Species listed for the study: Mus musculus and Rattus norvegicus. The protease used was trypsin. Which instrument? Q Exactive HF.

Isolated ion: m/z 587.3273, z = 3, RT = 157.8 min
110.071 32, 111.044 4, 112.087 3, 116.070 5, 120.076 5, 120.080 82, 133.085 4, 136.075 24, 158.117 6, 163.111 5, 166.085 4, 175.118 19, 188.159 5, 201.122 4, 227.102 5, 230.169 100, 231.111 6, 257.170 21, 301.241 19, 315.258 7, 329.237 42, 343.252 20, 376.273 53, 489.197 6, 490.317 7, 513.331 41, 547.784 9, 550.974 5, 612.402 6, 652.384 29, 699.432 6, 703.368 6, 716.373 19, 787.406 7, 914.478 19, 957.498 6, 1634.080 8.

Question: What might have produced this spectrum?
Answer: [TMT6plex]-VPPEFDFSVHK[TMT6plex]
Posterior probability: 99%
Other contenders: none found

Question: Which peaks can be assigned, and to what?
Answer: 110.071 is imm(H), 120.080 is imm(F), 227.102 is PE internal, 230.169 is tag ion, 257.170 is y2++, 301.241 is a1, 329.237 is b1, 376.273 is y1, 489.197 is PEFD internal, 513.331 is y2, 612.402 is y3, 652.384 is b4, 699.432 is y4, 716.373 is y10++, 914.478 is b6

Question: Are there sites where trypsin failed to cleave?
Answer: No site was missed.

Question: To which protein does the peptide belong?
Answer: N-alpha-acetyltransferase 35, NatC auxiliary subunit (Naa35, Q6PHQ8, Mus musculus), residues 707 to 717 (other genes whose proteins hold it: 1).